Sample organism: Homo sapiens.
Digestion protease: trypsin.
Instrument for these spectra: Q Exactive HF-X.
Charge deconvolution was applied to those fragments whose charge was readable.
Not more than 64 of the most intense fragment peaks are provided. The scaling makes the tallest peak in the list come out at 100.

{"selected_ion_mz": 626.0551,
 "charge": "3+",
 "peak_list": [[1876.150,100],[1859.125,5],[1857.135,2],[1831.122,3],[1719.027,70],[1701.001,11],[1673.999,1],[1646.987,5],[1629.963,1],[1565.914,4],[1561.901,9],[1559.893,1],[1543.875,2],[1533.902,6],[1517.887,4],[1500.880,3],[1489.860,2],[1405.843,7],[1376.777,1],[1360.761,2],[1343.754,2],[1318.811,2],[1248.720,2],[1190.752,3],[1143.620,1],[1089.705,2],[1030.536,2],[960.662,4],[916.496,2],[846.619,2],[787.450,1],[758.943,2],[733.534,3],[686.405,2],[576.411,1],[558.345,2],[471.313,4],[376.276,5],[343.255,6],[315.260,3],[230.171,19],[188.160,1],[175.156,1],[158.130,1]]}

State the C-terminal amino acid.
Lysine, K.

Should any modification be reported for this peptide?
Yep: a TMT 6/10/11-plex tag on the N-terminus, a TMT 6/10/11-plex tag on K9 and a TMT 6/10/11-plex tag on K10.

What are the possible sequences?
(tmt)-LQSQTENLK(tmt)K(tmt)
Estimated probability: 99%

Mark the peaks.
1876.150 is prec | 230.171 is intact tag | 1405.843 is y8 | 1533.902 is y9 | 343.255 is b1 | 376.276 is y1 | 471.313 is b2 | 960.662 is y4 | 315.260 is a1 | 1190.752 is y6 | 1500.880 is b9 | 733.534 is y2 | 846.619 is y3 | 1089.705 is y5 | 916.496 is b6 | 686.405 is b4 | 1030.536 is b7 | 1318.811 is y7 | 758.943 is y9-NH3++ | 558.345 is b3 | 787.450 is b5 | 1143.620 is b8

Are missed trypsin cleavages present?
1, on the C-terminal side of K9.

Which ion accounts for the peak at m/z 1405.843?
The ion at m/z 1405.843 is y8, corresponding to the last 8 residues (SQTENLKK), charge 1+.